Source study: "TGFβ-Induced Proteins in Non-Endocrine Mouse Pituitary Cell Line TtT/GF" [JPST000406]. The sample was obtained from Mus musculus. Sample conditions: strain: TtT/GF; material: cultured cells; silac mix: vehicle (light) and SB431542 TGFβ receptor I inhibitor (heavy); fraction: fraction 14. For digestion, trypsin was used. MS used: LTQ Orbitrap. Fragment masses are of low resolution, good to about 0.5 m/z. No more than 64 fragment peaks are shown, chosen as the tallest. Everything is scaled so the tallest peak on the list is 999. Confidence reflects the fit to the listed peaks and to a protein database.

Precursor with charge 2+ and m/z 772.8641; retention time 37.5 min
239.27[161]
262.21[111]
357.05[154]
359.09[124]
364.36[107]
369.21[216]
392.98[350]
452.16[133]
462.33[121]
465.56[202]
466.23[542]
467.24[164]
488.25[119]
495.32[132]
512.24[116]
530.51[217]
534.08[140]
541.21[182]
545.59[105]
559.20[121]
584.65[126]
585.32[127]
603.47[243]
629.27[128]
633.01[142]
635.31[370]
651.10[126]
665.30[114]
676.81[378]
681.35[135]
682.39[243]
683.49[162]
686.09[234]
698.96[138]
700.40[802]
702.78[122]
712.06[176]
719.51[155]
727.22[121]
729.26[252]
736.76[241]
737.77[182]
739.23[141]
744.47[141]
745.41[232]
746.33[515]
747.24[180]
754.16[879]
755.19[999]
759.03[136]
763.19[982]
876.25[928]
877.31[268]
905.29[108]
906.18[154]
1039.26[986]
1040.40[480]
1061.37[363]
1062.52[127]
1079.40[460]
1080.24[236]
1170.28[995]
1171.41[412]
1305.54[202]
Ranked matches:
  SSTVMYIC(+57.02)HPESK(+6.02) (confidence 0.99)
Modified residues: carbamidomethylation on C8 and a heavy SILAC label on K13 | Mass error: +2.0 ppm | Explained intensity: 46% | Bonds covered: 9 of 12 | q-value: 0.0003 | Protein: Endoplasmic reticulum lectin 1 (Erlec1, Q8VEH8) | Residues the ladder does not order: S2-T3, C8-H9, S12-K13
Ion assignments: 357.05 b4-H2O; 369.21 y3; 466.23 y4; 467.24 y4+i; 635.31 y10²⁺; 651.10 b6-H2O; 729.26 y12²⁺; 763.19 y6; 876.25 y7; 877.31 y7+i; 1039.26 y8; 1040.40 y8+i; 1061.37 b9-H2O; 1062.52 b9-H2O+i; 1079.40 b9; 1080.24 b9+i; 1170.28 y9; 1171.41 y9+i; 1305.54 b11